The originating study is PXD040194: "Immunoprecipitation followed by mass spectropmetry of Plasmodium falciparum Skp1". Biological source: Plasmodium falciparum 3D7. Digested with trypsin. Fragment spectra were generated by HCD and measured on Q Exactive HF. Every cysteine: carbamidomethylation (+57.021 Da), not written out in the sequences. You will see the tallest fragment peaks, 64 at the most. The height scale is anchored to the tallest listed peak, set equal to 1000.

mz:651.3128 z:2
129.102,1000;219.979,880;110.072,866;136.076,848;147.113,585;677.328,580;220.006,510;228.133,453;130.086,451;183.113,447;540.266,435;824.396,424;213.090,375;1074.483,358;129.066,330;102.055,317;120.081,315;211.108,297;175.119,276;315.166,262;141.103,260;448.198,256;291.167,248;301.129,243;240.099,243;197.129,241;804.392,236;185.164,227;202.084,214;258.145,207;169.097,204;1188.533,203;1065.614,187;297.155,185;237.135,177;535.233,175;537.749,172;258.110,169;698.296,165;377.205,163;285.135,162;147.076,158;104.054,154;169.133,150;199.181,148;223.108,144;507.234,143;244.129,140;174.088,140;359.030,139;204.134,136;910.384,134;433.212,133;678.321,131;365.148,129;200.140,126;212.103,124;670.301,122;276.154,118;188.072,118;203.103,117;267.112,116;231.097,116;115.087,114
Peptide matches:
  INSYFHYTEK, 99%
Modified residues: none
Mass error: +1.7 ppm
Cleavages seen: 9 of 9
Protein match: Rhoptry neck protein 4 (PF3D7_1116000, Q8IIK5)
Observed mass: 1300.611 Da
Assignments:
y1 147.11
y2 276.15
y3 377.21
y4 540.27
y5 677.33
y6 824.40
y8 1074.48
y8^2 537.75
y9 1188.53
b2 228.13
b3 315.17
y1-H2O 129.10
y1-NH3 130.09
y2-H2O 258.15
b2-NH3 211.11
b3-H2O 297.16
a2 200.14
int(NS-CO) 174.09
int(NS) 202.08
int(TE-CO) 203.10
int(TE) 231.10
int(FH) 285.14
int(HY) 301.13
int(NSY) 365.15
int(YFH) 448.20
int(SYFH) 535.23
imm(E) 102.06
imm(H) 110.07
imm(F) 120.08
imm(Y) 136.08